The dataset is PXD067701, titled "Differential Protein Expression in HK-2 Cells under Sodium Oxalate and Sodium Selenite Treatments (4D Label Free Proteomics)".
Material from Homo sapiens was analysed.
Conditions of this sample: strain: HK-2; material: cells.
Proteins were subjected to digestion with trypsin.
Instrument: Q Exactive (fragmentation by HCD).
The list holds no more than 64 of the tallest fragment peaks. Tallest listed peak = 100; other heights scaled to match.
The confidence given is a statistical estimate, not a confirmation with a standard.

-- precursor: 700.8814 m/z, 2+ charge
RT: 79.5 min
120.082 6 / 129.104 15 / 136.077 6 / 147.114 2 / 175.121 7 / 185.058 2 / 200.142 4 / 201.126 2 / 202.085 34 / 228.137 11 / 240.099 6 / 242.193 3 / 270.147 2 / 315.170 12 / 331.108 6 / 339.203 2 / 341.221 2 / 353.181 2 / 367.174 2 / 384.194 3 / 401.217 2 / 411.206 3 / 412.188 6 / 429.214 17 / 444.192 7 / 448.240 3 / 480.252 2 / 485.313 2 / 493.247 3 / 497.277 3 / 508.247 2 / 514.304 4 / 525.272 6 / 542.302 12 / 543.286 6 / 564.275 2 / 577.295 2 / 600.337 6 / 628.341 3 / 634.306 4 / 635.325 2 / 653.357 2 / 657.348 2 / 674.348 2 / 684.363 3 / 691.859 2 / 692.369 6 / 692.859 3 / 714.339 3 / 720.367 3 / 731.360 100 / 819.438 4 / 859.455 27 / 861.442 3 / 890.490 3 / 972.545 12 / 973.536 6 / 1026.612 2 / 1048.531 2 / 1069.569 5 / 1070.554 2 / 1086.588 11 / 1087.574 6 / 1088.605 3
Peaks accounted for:
- 175.121: y1
- 448.240: y3
- 634.306: y5
- 731.360: y6
- 859.455: y7
- 972.545: y8
- 1086.588: y9
- 600.337: y10 2+
- 202.085: b2
- 315.170: b3
- 429.214: b4
- 542.302: b5
- 714.339: y6-NH3
- 1069.569: y9-NH3
- 185.058: b2-NH3
- 411.206: b4-H2O
- 412.188: b4-NH3
- 525.272: b5-NH3
- 401.217: a4
- 514.304: a5
- 692.369: parent-NH3 2+
- 200.142: int. NL-CO
- 228.137: int. NL
- 341.221: int. LNL
Leading candidate: SNLNLKPGEC[Carbamidomethyl]LR
Est. probability: 99%
Calculated mass: 1399.7242 Da; Precursor neutral mass: 1399.748 Da